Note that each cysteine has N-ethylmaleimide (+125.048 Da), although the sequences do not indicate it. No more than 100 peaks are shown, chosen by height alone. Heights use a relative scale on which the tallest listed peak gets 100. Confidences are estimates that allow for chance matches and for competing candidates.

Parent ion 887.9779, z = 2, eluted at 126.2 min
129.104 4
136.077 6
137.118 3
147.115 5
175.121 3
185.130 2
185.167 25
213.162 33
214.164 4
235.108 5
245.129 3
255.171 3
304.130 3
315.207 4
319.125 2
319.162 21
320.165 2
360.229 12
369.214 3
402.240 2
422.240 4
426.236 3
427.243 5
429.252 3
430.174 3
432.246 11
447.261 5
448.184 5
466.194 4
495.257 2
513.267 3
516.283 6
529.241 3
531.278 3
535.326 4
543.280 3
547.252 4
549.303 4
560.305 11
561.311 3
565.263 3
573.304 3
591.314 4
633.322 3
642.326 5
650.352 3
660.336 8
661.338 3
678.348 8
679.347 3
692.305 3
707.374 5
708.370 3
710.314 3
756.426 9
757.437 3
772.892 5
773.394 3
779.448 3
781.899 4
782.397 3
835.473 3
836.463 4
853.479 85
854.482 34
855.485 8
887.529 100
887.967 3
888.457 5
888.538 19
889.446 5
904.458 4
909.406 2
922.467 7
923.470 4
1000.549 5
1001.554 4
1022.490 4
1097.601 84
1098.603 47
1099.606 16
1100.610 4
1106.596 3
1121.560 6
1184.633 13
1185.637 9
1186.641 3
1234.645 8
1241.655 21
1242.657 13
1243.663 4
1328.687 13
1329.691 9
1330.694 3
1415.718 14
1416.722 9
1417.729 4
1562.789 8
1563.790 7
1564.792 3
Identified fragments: y1 +K 147.115; y3 +GD 319.162; y4 +I 432.246; y5 +Q 560.305; y7 +PV 756.426; y8 +P 853.479; y8 2+ 427.243; y9 +F 1000.549; y10 +P 1097.601; y10 2+ 549.303; y11 +S 1184.633; y12 +G 1241.655; y13 +S 1328.687; y14 +S 1415.718; y15 +F 1562.789; y15 2+ 781.899; b2 +VI 213.162; b3 +F 360.229; b4 +S 447.261; b6 +SG 591.314; b7 +S 678.348; b9 +PF 922.467; y1-H2O 129.104; y5-NH3 543.280; y8-H2O 835.473; y15-H2O 2+ 772.892; b4-H2O 429.252; b5-H2O 516.283; b6-H2O 573.304; b7-H2O 660.336; b9-H2O 904.458; a2 185.167; a7 650.352; int FS 235.108; int PF 245.129; int SSGS 319.125; int PPVQ 422.240; int PPVQI 535.326; b2 M+1 214.164; y3 M+1 320.165; y5 M+1 561.311; b7-H2O M+1 661.338; b7 M+1 679.347; y15-H2O 2+ M+1 773.394; y15 2+ M+1 782.397; y8 M+1 854.482; y8 M+2 855.485; b9 M+1 923.470; y9 M+1 1001.554; y10 M+1 1098.603; y10 M+2 1099.606; y10 M+3 1100.610; y11 M+1 1185.637; y11 M+2 1186.641; y12 M+1 1242.657; y12 M+2 1243.663; y13 M+1 1329.691; y13 M+2 1330.694; y14 M+1 1416.722; y14 M+2 1417.729; y15 M+1 1563.790; y15 M+2 1564.792
Hits:
* VIFSSGSPFPPVQIGDK (0.99)
Mass error: +6.3 ppm
Explained intensity: 73%
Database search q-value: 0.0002
Species: Drosophila melanogaster
Order taken from the database: V1-I2, P11-V12, G15-D16

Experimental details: This one is from Drosophila melanogaster. Experimental condition: strain: S2R+; material: cells; silac mix: Hakai knockdown (heavy) vs lacZ control knockdown (light), forward. Protease used: trypsin. The mass spectrometer used was Q Exactive Plus, with HCD as the fragmentation method.